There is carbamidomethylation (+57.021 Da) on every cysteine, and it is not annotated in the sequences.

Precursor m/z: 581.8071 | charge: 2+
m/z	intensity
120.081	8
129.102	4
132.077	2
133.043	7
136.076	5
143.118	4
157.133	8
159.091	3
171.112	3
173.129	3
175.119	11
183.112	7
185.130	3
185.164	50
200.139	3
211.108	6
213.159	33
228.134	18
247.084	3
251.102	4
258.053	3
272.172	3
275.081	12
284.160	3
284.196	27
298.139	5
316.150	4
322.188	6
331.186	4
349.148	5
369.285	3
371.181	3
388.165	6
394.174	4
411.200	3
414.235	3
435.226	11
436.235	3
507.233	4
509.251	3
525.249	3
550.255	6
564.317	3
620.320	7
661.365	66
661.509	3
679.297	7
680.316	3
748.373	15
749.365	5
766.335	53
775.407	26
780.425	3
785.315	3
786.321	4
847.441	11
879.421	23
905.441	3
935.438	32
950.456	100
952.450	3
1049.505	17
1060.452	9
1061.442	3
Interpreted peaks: 175.119 (y1 +R) | 272.172 (y2 +P) | 550.255 (y4 +DY) | 679.297 (y5 +E) | 766.335 (y6 +S) | 879.421 (y7 +I) | 950.456 (y8 +A) | 213.159 (b2 +IV) | 284.196 (b3 +A) | 185.164 (a2) | 143.118 (internal VA-28) | 171.112 (internal VA) | 136.076 (imm(Y))
Call: IVAISEDYPR
Match confidence: confident, 99%
Other candidates: nothing close
PTMs: none
Chemical formula: C52H83N13O17
Theoretical neutral mass: 1161.6030 Da
Backbone bonds with an ion: 7 of 9
Source protein: Desmoglein-2 (DSG2, Q14126)
Position in protein: 469-478
Taxon: Homo sapiens
Precursor neutral mass: 1161.600 Da
Residues the ladder does not order: I1-V2, D7-Y8

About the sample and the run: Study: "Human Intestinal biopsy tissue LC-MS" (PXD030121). Sample origin: Homo sapiens. Protein digestion was performed with trypsin. Tandem mass spectra were obtained on Orbitrap Exploris 480 by means of HCD fragmentation.